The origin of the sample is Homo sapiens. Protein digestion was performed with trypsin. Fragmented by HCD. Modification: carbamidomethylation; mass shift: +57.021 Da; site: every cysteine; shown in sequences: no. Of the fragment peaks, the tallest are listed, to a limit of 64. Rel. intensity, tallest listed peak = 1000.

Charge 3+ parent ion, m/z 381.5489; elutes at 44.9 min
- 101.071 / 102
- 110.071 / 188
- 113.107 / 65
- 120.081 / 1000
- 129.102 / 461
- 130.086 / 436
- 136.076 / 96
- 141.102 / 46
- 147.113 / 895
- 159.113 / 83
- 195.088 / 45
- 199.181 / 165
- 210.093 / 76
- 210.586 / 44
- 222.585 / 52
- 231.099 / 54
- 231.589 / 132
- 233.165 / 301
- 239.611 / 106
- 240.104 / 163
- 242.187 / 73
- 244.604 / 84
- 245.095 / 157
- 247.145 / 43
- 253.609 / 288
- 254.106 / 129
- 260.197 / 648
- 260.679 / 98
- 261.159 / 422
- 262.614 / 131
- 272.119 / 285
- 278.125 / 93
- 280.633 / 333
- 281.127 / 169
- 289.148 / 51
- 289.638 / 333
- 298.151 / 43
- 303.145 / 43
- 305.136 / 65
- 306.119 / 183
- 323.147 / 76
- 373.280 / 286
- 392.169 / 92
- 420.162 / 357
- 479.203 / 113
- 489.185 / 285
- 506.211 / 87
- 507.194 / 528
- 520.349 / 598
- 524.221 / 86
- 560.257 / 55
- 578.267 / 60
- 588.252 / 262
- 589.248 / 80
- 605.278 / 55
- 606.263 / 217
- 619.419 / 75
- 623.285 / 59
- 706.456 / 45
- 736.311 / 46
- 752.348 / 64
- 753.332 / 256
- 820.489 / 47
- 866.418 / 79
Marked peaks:
120.081  immonium F
147.113  y1
260.197  y2
520.349  y4
507.194  b5-17
129.102  y1-18
130.086  y1-17
261.159  FL internal
420.162  b4-17
233.165  FL-28 internal
253.609  b5-18^2
373.280  y3
753.332  b7-17
606.263  b6-17
110.071  immonium H
306.119  b3-17
262.614  b5^2
101.071  a1
260.679  y4^2
506.211  b5-18
524.221  b5
866.418  b8-17
210.093  b4-18^2
323.147  b3
619.419  y5
242.187  y2-18
305.136  b3-18
752.348  b7-18
623.285  b6
605.278  b6-18
820.489  y7
706.456  y6
195.088  GH internal
210.586  b4-17^2
247.145  VF internal
303.145  b6-18^2
Sequence: QGHNSVFLIK (confidence 99%)
Chemical formula: C52H83N15O14; Theoretical neutral mass: 1141.6244 Da; Precursor mass error: +0.4 ppm; Share of listed intensity explained: 70%; Precursor neutral mass: 1141.625 Da